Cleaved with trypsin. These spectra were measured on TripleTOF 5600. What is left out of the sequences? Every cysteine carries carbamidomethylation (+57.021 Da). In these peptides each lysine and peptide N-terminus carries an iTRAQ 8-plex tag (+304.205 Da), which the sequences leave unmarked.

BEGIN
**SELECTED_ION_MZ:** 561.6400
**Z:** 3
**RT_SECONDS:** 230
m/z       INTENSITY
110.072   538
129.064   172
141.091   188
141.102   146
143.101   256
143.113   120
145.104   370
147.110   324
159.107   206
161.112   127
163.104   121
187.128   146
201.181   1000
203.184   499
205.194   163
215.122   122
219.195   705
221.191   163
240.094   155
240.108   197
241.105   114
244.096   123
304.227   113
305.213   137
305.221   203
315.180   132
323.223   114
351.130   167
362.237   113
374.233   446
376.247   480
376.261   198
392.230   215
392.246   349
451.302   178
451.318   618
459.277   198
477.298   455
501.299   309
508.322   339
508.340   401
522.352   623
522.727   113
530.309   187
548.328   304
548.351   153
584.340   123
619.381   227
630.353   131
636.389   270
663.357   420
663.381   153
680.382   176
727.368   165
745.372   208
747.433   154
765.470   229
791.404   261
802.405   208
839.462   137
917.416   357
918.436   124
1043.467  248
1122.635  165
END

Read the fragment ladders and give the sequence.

The precursor at m/z 561.6400, charge 3+, has a neutral mass of 1681.898 Da.

y ladder as read from the C-terminus, with water plus a proton (19.018) as the base:
y1 451.318: +432.300 = K(+304.21)
y2 508.340: +57.022 = G
y3 636.389: +128.049 = Q
Going from the last y ion to the whole peptide (MH+): 1046.52 = a gap, not read here

b-ion ladder, read starting at the N-terminus, from a single proton (1.007):
b1 376.247: +375.240 = A with the terminal +304.21
b2 477.298: +101.051 = T
b3 548.328: +71.030 = A
b4 663.357: +115.029 = D
b5 791.404: +128.047 = Q

From b 791.404, y 636.389 and the neutral mass: 256.12 = possibly Q + Q

Putting the steps together: ATADQ[gap 256.12]QGK. This is not a full sequence.

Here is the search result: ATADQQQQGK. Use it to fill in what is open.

256.12 Da is QQ, whose residues add up to 256.117.
Calculated mass 1681.921 Da; observed 1681.898 Da.

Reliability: 0.99
Ions assigned: 451.318 (y1+); 508.340 (y2+); 636.389 (y3+); 376.247 (b1+); 477.298 (b2+); 548.328 (b3+); 663.357 (b4+); 791.404 (b5+); 619.381 (y3-NH3+); 747.433 (y4-NH3+); 459.277 (b2-H2O+); 305.213 (cleaved tag)